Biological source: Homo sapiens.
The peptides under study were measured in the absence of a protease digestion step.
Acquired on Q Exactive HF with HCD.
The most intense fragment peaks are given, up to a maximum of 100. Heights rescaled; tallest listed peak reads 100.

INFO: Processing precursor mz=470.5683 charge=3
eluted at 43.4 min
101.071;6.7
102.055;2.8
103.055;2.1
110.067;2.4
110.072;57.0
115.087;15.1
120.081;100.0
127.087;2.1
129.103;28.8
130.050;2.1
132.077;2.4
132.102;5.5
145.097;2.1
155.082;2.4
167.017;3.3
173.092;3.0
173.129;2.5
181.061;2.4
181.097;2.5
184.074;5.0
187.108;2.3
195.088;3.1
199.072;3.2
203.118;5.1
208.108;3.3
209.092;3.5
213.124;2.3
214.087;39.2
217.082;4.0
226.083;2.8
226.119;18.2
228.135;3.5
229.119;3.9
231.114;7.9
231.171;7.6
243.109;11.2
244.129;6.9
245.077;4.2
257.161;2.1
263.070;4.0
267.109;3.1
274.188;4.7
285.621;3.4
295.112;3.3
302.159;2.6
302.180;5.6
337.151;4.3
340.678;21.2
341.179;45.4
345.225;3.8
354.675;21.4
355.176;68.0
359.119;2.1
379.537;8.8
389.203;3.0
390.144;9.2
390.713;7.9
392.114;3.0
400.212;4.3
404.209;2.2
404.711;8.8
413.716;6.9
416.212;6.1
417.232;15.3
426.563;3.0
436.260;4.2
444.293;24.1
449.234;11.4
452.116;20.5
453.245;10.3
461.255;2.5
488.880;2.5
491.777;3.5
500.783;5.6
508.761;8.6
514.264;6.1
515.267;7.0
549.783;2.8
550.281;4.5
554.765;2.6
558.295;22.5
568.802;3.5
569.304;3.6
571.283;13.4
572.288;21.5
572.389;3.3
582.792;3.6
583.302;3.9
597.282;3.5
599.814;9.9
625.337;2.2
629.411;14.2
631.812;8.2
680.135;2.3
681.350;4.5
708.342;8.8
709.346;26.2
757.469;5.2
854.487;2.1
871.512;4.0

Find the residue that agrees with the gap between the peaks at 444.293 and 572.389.
The residue matching the gap of 128.096 is lysine (K), residue mass 128.095.

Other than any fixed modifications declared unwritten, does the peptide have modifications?
The answer is yes: oxidation on M2.

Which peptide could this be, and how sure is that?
{"FM[+15.9949]DENQGKGIRV": "99%"}

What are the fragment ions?
274.188 [y2]; 444.293 [y4]; 572.389 [y5]; 629.411 [y6]; 757.469 [y7]; 871.512 [y8]; 436.260 [y8^2]; 500.783 [y9^2]; 558.295 [y10^2]; 631.812 [y11^2]; 295.112 [b2]; 257.161 [y2-NH3]; 854.487 [y8-NH3]; 491.777 [y9-H2O^2]; 549.783 [y10-NH3^2]; 599.814 [y11-CH4SO^2]; 231.114 [b2-CH4SO]; 449.234 [prec-CH4SO^3]; 359.119 [internal DEN]; 392.114 [internal M[+15.9949]DE]; 101.071 [imm. Q]; 102.055 [imm. E]; 120.081 [imm. F]